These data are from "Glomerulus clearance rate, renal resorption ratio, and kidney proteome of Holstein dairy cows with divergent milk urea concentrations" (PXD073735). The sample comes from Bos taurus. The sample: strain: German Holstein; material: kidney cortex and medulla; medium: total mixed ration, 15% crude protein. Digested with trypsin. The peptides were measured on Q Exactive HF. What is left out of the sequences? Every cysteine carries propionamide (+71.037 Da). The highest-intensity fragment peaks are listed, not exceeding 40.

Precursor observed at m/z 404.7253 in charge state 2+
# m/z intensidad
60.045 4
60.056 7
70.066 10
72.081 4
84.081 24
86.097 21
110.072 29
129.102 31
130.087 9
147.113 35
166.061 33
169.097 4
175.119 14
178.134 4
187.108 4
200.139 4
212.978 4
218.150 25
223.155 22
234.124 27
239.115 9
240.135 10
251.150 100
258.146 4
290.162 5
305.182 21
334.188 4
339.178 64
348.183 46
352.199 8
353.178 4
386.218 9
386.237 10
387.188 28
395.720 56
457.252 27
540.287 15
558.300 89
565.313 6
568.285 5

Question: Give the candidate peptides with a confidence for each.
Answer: LHTAGPGR
Confidence: 99%

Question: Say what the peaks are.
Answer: y1 = 175.12, y4 = 386.22, y5 = 457.25, y6 = 558.30, y7++ = 348.18, b2 = 251.15, b3 = 352.20, y6-H2O = 540.29, y7-H2O++ = 339.18, b3-H2O = 334.19, a2 = 223.16, prec-H2O++ = 395.72, HT internal = 239.12, imm P = 70.07, imm L/I = 86.10, imm H = 110.07

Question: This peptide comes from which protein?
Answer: Probable D-lactate dehydrogenase, mitochondrial (LDHD, A0AAA9SMC1), residues 200 to 207.

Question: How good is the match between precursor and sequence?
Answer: A theoretical m/z of 404.7248 puts the error at +1.1 ppm.

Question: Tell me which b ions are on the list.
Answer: b2 and b3.

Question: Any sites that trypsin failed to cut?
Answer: None present.